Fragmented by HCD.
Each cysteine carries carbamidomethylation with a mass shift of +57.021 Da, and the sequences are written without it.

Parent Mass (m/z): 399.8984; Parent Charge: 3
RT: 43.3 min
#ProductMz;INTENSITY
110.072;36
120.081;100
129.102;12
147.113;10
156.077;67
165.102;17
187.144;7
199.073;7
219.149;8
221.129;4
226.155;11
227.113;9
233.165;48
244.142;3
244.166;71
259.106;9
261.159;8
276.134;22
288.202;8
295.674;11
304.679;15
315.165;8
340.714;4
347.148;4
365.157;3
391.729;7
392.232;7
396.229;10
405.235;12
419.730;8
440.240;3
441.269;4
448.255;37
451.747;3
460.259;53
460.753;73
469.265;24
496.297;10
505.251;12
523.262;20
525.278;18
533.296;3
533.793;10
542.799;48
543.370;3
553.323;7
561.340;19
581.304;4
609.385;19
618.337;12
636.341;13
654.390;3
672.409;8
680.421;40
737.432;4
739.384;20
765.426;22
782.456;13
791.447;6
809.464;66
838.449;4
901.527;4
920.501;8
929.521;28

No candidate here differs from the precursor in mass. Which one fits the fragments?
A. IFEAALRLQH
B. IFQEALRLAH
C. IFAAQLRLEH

Option B.

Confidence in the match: confident, 99%
Fragment ions:
156.077: y1+
227.113: y2+
496.297: y4+
609.385: y5+
680.421: y6+
340.714: y6++
809.464: y7+
405.235: y7++
469.265: y8++
542.799: y9++
261.159: b2+
791.447: y7-H2O+
396.229: y7-H2O++
920.501: y8-NH3+
460.259: y8-H2O++
460.753: y8-NH3++
533.793: y9-H2O++
233.165: a2+
276.134: internal-FQ
110.072: immonium H
120.081: immonium F